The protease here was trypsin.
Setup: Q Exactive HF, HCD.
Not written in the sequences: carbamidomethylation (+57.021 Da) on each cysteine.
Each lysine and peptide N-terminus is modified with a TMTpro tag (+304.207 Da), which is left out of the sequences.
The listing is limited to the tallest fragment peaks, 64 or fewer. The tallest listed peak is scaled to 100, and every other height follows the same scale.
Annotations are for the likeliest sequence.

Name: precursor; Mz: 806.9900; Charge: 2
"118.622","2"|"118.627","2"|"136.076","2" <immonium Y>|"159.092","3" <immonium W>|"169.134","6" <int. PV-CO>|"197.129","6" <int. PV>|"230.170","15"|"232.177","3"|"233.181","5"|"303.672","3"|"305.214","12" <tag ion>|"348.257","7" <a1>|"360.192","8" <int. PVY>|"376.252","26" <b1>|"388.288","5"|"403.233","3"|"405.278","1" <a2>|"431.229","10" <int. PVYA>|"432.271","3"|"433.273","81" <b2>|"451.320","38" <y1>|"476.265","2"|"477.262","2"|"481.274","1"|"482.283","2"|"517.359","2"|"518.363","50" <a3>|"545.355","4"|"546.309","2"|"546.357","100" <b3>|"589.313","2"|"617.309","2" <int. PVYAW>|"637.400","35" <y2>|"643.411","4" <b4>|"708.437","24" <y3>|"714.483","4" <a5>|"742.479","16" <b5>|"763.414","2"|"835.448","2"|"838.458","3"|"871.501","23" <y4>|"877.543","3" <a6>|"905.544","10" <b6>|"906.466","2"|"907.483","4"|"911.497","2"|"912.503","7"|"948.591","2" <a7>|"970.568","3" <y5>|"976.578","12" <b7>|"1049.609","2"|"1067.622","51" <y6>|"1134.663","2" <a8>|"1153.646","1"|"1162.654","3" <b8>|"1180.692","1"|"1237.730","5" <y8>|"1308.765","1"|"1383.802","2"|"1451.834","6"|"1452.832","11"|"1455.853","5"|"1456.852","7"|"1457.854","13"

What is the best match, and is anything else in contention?
AGIPVYAWK
Match probability: 99%
Lower-ranked matches: none in contention

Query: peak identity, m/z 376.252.
m/z 376.252 represents b1, namely the first residue (A), charge 1+.

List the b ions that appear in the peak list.
b1, b2, b3, b4, b5, b6, b7 and b8.

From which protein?
Adenosylhomocysteinase (AHCY, P23526), residues 95 to 103.

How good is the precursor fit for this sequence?
Against the calculated m/z of 806.9890, the error is +1.3 ppm.